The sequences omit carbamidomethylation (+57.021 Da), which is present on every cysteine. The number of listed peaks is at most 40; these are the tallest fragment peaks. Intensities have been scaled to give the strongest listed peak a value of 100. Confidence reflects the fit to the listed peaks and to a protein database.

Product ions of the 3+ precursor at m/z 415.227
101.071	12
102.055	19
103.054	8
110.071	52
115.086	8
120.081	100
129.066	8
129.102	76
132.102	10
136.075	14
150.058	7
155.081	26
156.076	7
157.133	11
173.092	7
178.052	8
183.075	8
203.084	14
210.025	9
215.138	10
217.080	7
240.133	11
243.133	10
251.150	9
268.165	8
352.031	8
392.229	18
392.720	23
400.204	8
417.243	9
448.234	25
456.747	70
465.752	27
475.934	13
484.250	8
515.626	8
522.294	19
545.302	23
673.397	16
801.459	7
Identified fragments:
mz,ion
132.102,y1 +L
417.243,y3 +RE
545.302,y4 +Q
673.397,y5 +K
801.459,y6 +Q
465.752,y7 2+ +E
522.294,y8 2+ +I
243.133,y2-H2O
392.229,y6-H2O 2+
392.720,y6-NH3 2+
456.747,y7-H2O 2+
183.075,b2-H2O
102.055,a1
173.092,a2
101.071,Imm-Q
Best candidate: EAIEQKQREL (99%)
Mods: none
Protein: Inverted formin-2 (INF2, Q27J81)

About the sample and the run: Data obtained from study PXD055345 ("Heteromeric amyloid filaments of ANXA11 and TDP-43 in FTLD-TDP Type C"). Source species: Homo sapiens. Experimental condition: material: prefrontal cortex, sarkosyl-insoluble filament extract; clinical group: FTLD-TDP type C; extract: sarkosyl-insoluble, chymotrypsin digest; fraction: 1. Peptides were generated by digestion with chymotrypsin. Fragmentation by HCD; spectra measured on Q Exactive Plus.